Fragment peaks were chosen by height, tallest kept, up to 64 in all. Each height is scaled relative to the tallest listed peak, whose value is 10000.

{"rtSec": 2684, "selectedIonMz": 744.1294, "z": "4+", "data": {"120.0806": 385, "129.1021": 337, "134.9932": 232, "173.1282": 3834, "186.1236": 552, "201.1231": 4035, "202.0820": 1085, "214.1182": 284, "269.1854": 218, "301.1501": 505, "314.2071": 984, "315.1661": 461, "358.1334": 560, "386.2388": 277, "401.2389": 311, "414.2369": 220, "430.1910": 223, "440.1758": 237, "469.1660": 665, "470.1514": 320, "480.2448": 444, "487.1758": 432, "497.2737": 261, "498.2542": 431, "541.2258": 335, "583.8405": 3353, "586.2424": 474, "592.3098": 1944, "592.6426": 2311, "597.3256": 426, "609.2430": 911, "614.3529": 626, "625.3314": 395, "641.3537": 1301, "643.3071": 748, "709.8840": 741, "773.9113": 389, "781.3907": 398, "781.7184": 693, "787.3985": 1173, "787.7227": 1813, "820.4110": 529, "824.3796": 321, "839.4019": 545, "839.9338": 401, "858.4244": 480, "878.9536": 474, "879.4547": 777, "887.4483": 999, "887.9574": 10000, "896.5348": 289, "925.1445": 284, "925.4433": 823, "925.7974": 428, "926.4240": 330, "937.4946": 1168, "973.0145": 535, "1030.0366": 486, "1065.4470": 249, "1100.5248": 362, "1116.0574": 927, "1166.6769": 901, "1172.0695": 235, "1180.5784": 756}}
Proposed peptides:
1) SLLSNVEGDNAVPMQHN[+0.9840]NRPTQPLKGR	0.98
Mods: deamidation on N17
Elemental formula: C124H205N41O42S
Calculated mass: 2972.4887 Da
Precursor mass error: -0.1 ppm
Protein: Carbonic anhydrase 1 (CA1, P00915)
Protein positions: 229-255
Precursor neutral mass: 2972.488 Da
Peak labels: 173.1282 -> a2+ | 186.1236 -> int KG | 201.1231 -> b2+ | 202.0820 -> int SN | 214.1182 -> int NV | 301.1501 -> int SNV | 314.2071 -> b3+ | 315.1661 -> int LSN | 358.1334 -> int GDNA | 401.2389 -> b4+ | 414.2369 -> int LSNV | 430.1910 -> int SNVE | 497.2737 -> b5-H2O+ | 498.2542 -> b5-NH3+ | 583.8405 -> y10++ | 592.3098 -> y15+++ | 592.6426 -> y15+++ isotope | 597.3256 -> b6-NH3+ | 609.2430 -> int PMQHN[+0.9840] | 614.3529 -> b6+ | 625.3314 -> y16+++ | 641.3537 -> y11++ | 709.8840 -> y12++ | 773.9113 -> y13++ | 820.4110 -> y22+++ | 858.4244 -> y23+++ | 878.9536 -> y15-H2O++ | 879.4547 -> y15-NH3++ | 887.9574 -> y15++ | 896.5348 -> y8+ | 937.4946 -> y16++ | 973.0145 -> y17++ | 1030.0366 -> y18++ | 1100.5248 -> b11+ | 1116.0574 -> y20++ | 1166.6769 -> y10+ | 1172.0695 -> y21-NH3++ | 1180.5784 -> y21++

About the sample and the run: The sample originates from Homo sapiens. Sample details: run type: fraction series; material: ureter tissue; clinical group: healthy; extract: whole tissue protein extract, OFFGel isoelectric focusing prefractionation, tryptic digest; method: Q Exactive, 120 min reversed-phase gradient, DDA; fraction: OFFGel fraction 8. Digestion: trypsin. Fragmentation mode: HCD.